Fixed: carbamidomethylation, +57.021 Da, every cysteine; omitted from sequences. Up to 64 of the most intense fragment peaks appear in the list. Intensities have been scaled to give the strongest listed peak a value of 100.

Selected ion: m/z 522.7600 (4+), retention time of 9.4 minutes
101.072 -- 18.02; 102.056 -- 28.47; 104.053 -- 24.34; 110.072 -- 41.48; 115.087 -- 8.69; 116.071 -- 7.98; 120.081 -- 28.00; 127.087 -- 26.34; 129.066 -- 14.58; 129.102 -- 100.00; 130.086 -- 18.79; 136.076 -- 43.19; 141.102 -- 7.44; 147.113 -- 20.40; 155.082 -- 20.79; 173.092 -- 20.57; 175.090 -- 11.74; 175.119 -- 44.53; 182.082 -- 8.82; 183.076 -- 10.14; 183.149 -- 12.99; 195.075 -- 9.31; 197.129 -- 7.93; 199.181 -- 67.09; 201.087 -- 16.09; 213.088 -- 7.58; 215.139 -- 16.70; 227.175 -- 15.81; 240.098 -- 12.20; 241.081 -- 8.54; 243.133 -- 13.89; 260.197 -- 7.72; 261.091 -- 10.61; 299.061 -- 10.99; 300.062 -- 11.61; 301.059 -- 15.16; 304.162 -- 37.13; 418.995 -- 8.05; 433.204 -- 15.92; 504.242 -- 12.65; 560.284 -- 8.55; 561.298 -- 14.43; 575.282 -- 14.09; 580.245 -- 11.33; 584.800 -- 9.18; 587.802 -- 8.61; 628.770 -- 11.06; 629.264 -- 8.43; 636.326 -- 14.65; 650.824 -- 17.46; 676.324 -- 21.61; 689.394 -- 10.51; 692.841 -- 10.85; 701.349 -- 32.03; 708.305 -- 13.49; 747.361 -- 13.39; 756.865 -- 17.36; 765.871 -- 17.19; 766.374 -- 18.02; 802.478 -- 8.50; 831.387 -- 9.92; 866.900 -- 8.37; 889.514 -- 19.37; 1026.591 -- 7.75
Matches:
- LLEAMETCNHSLKKEER [0.99]
Chemical formula: C86H146N26O30S2
Calculated mass: 2087.0140 Da
Explained intensity: 39%
Backbone bonds with an ion: 12 of 16
Source protein: 5'-3' exoribonuclease 1 (XRN1, Q8IZH2)
Species: Homo sapiens
Neutral mass: 2087.011 Da
Residues the ladder does not order: E3-A4, C8-H10
Assignments: 199.181 is a(2); 175.119 is y(1); 110.072 is H immonium; 304.162 is y(2); 701.349 is y(11)²⁺; 102.056 is E immonium; 104.053 is M immonium; 889.514 is y(7); 766.374 is y(12)²⁺+i; 650.824 is y(10)²⁺; 756.865 is y(12)-H2O²⁺; 765.871 is y(12)²⁺; 433.204 is y(3); 227.175 is b(2); 561.298 is y(4); 692.841 is y(11)-NH3²⁺; 689.394 is y(5); 831.387 is y(13)²⁺; 802.478 is y(6)

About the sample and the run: Sample source (organism): Homo sapiens. Sample details: material: peripheral blood mononuclear cells; treatment: inflammatory stimulation; extract: nuclear proteins; method: Q Exactive LC-MS/MS. Cleaved with trypsin. Fragmentation technique: HCD.